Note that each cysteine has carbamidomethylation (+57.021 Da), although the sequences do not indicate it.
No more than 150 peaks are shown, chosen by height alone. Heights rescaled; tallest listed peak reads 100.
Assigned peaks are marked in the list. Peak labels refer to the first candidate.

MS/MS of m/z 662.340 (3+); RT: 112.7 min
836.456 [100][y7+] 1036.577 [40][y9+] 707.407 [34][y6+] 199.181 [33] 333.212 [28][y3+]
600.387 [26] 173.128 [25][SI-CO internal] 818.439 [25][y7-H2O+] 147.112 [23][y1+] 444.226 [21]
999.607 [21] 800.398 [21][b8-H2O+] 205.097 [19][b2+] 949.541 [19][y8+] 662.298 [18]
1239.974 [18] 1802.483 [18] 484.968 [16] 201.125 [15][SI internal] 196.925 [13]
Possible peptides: {"FGGQVLDTMSIENFISVK": "90%"}
Modified residues: none
Chemical formula: C89H141N21O28S
Bonds covered: 7 of 17
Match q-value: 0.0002
Source protein: NADH dehydrogenase (ahpF, P42974)
Residues: 241-258
Order not fixed by the main ion series: F1-G2, G3-M9, N13-I15, S16-V17

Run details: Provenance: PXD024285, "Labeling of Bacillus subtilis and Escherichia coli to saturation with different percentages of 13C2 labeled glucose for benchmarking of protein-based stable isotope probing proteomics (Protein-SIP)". The study's record names Escherichia coli and Bacillus subtilis subsp. subtilis 6051-HGW. Benchmark for protein-based stable isotope probing: Escherichia coli and Bacillus subtilis pure cultures were grown to saturation labeling with glucose in which 0 to 10% was replaced by single-carbon labeled 13C2 glucose (eight levels, triplicate cultures). Proteomes were measured to test algorithms estimating 13C content of peptides. Conditions of this sample: strain: ATCC 6051; material: cells; medium: Bacillus minimal medium with glucose; treatment: glucose-2-13C labeling; dose: 0% 13C2 glucose (natural abundance). Digested with trypsin. The mass spectrometer used was Q Exactive Plus, with HCD as the fragmentation method.